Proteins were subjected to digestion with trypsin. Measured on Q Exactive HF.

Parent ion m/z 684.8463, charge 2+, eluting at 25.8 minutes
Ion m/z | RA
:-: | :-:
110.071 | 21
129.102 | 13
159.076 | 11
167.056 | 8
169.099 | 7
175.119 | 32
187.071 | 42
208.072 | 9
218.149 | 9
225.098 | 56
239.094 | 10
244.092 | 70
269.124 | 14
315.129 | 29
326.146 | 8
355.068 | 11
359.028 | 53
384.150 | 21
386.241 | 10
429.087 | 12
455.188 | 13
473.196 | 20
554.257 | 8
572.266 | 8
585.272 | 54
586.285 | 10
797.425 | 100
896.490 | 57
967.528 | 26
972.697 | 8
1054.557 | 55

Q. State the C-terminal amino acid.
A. R, that is, arginine.

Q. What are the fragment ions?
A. 175.119: y1; 585.272: y5; 797.425: y7; 896.490: y8; 967.528: y9; 1054.557: y10; 187.071: b2; 244.092: b3; 315.129: b4; 473.196: b6; 572.266: b7; 384.150: b5-H2O; 455.188: b6-H2O; 554.257: b7-H2O; 159.076: a2; 225.098: int. HS; 110.071: Imm-H

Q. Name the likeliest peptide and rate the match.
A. DAGASAVIVGHSER
ID confidence: very strong, 99%

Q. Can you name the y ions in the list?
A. y1, y5, y7, y8, y9 and y10.

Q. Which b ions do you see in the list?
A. b2, b3, b4, b6 and b7.

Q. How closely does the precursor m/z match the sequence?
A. Since the calculated m/z is 684.8469, the error works out to -0.9 ppm.

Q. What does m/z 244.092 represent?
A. The peak at m/z 244.092 belongs to b3, i.e. the first 3 residues (DAG), charge 1+.